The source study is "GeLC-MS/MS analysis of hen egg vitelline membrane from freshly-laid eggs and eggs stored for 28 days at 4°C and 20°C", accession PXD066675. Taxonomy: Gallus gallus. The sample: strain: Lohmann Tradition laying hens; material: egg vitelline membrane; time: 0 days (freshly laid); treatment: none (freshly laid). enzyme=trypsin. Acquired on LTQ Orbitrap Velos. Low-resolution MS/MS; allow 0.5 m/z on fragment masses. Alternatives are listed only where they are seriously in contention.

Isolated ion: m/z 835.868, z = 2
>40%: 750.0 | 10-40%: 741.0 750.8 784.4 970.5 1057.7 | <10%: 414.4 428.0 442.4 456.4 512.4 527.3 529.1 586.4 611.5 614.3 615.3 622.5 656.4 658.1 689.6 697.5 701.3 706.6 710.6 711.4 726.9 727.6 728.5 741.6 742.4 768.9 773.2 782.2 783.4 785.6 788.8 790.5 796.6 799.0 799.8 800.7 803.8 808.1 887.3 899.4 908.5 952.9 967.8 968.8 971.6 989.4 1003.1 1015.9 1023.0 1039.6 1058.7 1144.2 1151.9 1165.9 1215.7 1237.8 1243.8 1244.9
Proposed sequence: GDPSAWSWGAEAH[+57.0215]SR, 70%
Neutral mass: 1669.721 Da
Ion assignments: y3 at 456.4 | y4 at 527.3 | y5 at 656.4 | y7 at 784.4 | y8 at 970.5 | y9 at 1057.7 | y13^2 at 750.0 | b6 at 614.3 | b7 at 701.3 | b8 at 887.3 | b12 at 1215.7 | y9-H2O at 1039.6 | y13-H2O^2 at 741.0 | b6 iso1 at 615.3 | y7 iso1 at 785.6 | y8 iso1 at 971.6 | y9 iso1 at 1058.7